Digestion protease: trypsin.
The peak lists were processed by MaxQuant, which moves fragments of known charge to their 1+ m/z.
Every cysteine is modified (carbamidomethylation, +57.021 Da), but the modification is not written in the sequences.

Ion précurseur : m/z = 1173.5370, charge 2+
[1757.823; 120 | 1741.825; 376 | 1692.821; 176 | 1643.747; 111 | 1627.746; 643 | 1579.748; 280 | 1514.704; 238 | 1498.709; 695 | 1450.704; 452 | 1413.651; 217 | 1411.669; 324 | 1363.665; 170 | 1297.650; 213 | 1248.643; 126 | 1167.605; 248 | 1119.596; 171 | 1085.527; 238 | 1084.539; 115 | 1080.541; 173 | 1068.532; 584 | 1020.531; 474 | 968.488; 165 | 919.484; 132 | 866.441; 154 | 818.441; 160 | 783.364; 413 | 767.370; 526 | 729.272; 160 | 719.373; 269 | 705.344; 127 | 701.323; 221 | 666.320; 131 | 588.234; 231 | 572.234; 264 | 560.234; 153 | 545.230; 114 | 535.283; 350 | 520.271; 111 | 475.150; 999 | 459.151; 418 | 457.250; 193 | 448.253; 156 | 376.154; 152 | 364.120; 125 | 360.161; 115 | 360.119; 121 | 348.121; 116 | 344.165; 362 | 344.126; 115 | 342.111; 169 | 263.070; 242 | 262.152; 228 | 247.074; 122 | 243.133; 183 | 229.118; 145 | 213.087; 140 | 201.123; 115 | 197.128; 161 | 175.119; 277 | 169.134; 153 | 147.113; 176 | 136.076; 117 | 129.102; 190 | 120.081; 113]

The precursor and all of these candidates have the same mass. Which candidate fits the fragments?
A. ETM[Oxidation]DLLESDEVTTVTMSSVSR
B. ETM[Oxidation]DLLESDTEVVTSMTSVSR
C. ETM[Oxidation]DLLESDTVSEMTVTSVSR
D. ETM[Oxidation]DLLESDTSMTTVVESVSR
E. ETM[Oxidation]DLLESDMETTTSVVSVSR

A

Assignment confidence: firm, 99%
Fragment matches: 175.119 -> y1, 213.087 -> b2-H2O, 262.152 -> y2, 360.119 -> b3-H2O, 364.120 -> int(TM[Oxidation]D), 376.154 -> int(M[Oxidation]DL), 448.253 -> y4, 475.150 -> b4-H2O, 535.283 -> y5, 588.234 -> b5-H2O, 666.320 -> y6, 701.323 -> b6-H2O, 767.370 -> y7, 866.441 -> y8, 1068.532 -> y10, 1167.605 -> y11, 1411.669 -> y13, 1498.709 -> y14, 1627.746 -> y15